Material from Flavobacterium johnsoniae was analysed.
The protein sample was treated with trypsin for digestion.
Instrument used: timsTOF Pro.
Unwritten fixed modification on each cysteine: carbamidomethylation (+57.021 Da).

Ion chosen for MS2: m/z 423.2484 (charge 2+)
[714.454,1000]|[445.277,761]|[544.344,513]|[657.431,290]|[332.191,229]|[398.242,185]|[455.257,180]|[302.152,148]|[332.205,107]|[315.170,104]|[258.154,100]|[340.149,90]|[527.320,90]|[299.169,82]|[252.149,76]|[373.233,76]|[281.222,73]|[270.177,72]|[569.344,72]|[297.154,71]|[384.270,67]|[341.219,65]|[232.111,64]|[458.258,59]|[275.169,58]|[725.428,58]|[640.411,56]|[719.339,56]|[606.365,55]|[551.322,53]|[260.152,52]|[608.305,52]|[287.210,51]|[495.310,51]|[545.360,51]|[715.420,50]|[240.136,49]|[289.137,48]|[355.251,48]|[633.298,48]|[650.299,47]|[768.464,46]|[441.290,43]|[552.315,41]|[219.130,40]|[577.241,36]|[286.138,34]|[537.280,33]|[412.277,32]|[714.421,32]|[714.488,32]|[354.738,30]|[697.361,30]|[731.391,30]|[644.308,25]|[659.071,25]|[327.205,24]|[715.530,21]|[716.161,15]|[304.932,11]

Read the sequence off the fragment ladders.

Precursor record: m/z 423.2484 | charge 2+ | neutral mass 844.482 Da.

The y series goes from the C-terminus, and its starting value is water plus a proton (19.018):
y2 275.169: +256.151 = possibly K + Q
y3 332.191: +57.022 = G
y4 445.277: +113.086 = L/I
y5 544.344: +99.067 = V
y6 657.431: +113.087 = L/I
y7 714.454: +57.023 = G
From the last y ion up to MH+: 131.04 = M

Combined: MGLVLG[256.151]. These steps give only the mass of each gap. Any L could be I.

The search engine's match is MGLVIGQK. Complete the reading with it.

The gap of 256.151 is QK, calculated 256.154.
The whole peptide comes to 844.484 Da, against 844.482 measured.

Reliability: high, 99%
Identified fragments: y7 at 714.454; y4 at 445.277; y5 at 544.344; y6 at 657.431; y3 at 332.191; internal VIGQ at 398.242; b3 at 302.152; y3-NH3 at 315.170; y5-NH3 at 527.320; internal IGQ at 299.169; y2 at 275.169; y6-NH3 at 640.411